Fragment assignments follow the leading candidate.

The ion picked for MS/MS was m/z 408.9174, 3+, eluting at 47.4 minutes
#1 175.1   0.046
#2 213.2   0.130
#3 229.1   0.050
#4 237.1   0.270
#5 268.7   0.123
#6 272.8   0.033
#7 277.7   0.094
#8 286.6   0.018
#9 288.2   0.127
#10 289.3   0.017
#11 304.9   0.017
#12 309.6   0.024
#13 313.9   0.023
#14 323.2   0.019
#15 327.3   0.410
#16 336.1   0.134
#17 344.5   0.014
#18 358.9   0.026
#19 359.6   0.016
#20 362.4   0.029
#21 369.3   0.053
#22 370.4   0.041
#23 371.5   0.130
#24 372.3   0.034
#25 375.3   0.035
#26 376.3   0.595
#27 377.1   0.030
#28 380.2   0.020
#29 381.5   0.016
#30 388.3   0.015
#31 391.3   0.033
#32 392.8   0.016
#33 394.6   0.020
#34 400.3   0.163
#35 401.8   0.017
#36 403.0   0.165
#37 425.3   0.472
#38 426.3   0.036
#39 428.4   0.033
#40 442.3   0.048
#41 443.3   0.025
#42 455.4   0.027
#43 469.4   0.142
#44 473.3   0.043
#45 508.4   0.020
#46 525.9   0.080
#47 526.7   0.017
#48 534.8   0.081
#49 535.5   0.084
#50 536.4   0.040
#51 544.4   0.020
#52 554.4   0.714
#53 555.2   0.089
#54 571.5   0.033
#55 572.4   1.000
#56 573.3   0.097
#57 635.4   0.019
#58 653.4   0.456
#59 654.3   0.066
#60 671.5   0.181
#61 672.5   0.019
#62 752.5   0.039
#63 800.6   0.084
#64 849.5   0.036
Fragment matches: y1 +R 175.1, y4 +PGA 400.3, y6 +PG 554.4, y6 2+ 277.7, y7 +V 653.4, y7 2+ 327.3, y8 +V 752.5, y9 +P 849.5, y9 2+ 425.3, b1 +[TMTpro]-A 376.3, b2 +P 473.3, b3 +V 572.4, b4 +V 671.5, b9 2+ 525.9, b2-H2O 455.4, a3 544.4, precursor-H2O 3+ 403.0, b1 M+1 377.1, y6 M+1 555.2, b3 M+1 573.3, y7 M+1 654.3, b4 M+1 672.5
Peptide call: [TMTpro]-APVVPGPGAR (prob. 99%)
Modifications: a TMTpro tag on the N-terminus | Elemental formula: C49[13C]7H94N14[15N]2O14 | Monoisotopic mass: 1223.7311 Da | Matched intensity: 69% | Species: Streptomyces venezuelae | Measured neutral mass: 1223.730 Da

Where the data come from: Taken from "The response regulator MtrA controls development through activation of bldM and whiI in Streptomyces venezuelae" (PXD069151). Organism: Streptomyces venezuelae. Sample conditions: strain: NRRL B-65442; material: mycelium from agar colonies; time: 5 days; mixed channels: wild type and mtrA deletion, each on MYM agar and R2YE agar; genome: NZ_CP018074.1. Peptides were produced with trypsin as the protease. MS2 spectra: CID, acquired on Orbitrap Eclipse. MS2 resolution: low (0.5 m/z tolerance).